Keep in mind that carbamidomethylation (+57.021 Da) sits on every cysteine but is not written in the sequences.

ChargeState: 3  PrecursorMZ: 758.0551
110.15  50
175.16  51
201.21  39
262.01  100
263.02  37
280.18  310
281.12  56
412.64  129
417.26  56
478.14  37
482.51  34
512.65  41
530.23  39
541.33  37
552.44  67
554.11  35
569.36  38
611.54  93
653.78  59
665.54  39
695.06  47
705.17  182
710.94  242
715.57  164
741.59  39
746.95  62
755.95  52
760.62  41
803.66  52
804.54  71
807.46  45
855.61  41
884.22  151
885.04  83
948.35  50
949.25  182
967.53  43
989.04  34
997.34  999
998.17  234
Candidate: AAHPEGSVSMPGVVEPVERPAR
Conf.: high
Modifications: none; Theoretical neutral mass: 2271.1430 Da; Error: +0.2 ppm; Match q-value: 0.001; Neutral mass: 2271.143 Da
Fragment assignments:
110.15 immonium H
175.16 y1
262.01 b3-H2O
280.18 b3
412.64 y7^2+
552.44 b12-H2O^2+
710.94 y20^3+
807.46 y7-NH3
855.61 y16^2+
884.22 y17^2+
967.53 b10
997.34 y19^2+

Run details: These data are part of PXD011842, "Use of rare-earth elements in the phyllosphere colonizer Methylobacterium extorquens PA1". Source organism: Methylorubrum extorquens PA1. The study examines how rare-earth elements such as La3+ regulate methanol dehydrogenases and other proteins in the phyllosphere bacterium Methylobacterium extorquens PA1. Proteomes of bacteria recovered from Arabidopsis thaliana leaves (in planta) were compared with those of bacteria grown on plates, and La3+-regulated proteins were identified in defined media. Conditions of this sample: strain: PA1; material: bacterial cells. Enzyme used for proteolysis: trypsin. The mass spectrometer used was Orbitrap Fusion, with HCD as the fragmentation method. Fragment tolerance: 0.5 m/z.